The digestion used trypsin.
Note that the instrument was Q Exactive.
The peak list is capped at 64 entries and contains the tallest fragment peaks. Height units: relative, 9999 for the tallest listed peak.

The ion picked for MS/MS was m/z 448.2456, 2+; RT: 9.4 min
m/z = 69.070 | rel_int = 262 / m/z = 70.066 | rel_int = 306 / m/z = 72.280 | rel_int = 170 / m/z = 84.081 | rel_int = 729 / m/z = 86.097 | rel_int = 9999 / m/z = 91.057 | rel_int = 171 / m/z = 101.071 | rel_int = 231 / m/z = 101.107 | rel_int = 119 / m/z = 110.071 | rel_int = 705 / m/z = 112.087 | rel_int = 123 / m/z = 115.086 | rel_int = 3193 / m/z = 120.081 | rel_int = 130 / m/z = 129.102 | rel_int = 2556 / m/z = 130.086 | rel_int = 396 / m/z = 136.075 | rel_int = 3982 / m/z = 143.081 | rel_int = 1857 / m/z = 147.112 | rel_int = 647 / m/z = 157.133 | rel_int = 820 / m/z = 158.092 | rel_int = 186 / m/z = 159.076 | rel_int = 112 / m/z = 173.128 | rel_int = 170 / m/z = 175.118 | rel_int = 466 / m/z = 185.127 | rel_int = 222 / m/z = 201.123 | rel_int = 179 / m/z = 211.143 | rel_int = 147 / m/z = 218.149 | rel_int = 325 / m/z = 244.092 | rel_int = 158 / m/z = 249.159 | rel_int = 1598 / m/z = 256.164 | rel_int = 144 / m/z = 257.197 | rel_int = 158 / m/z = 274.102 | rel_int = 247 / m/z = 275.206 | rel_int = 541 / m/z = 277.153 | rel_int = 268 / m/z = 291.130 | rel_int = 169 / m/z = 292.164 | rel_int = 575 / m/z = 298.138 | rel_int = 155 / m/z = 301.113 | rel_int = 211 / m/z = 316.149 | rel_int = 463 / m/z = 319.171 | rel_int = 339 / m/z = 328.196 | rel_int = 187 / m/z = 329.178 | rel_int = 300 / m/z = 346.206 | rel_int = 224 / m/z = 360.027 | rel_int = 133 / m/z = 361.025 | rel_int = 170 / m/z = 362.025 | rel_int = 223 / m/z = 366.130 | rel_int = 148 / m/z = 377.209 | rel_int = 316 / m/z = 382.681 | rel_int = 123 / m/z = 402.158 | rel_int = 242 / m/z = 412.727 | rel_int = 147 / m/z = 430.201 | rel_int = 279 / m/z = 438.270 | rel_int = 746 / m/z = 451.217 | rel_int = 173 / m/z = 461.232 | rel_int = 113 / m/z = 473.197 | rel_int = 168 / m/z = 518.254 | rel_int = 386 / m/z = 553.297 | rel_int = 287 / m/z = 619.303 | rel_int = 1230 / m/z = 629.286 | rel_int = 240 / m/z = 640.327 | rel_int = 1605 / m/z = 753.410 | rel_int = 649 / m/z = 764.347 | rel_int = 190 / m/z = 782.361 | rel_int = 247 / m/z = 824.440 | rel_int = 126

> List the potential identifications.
{"AALSDYKK": "99%"}

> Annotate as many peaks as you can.
86.097 is imm(L/I), 136.075 is imm(Y), 115.086 is a2, 129.102 is y1-H2O, 143.081 is b2, 640.327 is y5, 157.133 is int. AL-CO, 438.270 is y3, 84.081 is imm(K-NH3), 753.410 is y6, 147.112 is y1, 292.164 is int. YK, 275.206 is y2, 316.149 is int. LSD, 130.086 is y1-NH3, 377.209 is y6 2+, 553.297 is y4, 277.153 is y4 2+, 185.127 is int. AL, 201.123 is int. LS, 173.128 is int. LS-CO, 257.197 is y2-H2O, 298.138 is int. LSD-H2O, 366.130 is int. SDY, 412.727 is y7 2+, 256.164 is b3, 824.440 is y7, 101.107 is imm(K)
Apparently also in the isolation window: IYTGDQAK (2+, m/z 448.23): 218.149 is y2, 346.206 is y3, 461.232 is y4, 518.254 is y5, 619.303 is y6, 782.361 is y7